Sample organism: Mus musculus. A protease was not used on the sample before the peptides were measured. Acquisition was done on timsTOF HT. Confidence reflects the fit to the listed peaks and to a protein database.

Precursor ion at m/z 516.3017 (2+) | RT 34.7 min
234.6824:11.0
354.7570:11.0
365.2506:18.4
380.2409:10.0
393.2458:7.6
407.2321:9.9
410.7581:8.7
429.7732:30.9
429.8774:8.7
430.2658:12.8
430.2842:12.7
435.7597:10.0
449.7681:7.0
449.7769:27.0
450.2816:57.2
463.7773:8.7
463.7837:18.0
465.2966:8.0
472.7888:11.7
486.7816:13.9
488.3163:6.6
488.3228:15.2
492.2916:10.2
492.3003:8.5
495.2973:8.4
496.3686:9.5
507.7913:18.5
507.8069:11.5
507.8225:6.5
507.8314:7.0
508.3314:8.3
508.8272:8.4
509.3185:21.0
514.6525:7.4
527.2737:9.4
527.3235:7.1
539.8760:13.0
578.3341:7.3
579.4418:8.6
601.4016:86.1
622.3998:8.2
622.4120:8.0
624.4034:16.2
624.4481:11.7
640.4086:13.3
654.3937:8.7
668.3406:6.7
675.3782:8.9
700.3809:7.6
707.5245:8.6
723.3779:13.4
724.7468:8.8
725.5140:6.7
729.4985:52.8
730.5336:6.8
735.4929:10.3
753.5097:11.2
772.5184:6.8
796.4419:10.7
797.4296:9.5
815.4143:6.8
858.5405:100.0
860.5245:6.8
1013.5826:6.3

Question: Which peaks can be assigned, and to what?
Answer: 858.54 [y7], 601.40 [y5], 729.50 [y6], 429.77 [y7 2+], 507.79 [precursor-NH3 2+], 365.25 [y6 2+], 796.44 [b6-NH3], 407.23 [b6 2+], 463.78 [b7 2+], 700.38 [b5], 488.32 [y4]

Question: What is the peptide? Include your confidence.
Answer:
* (+42.01)-MEKLRLLS (0.99)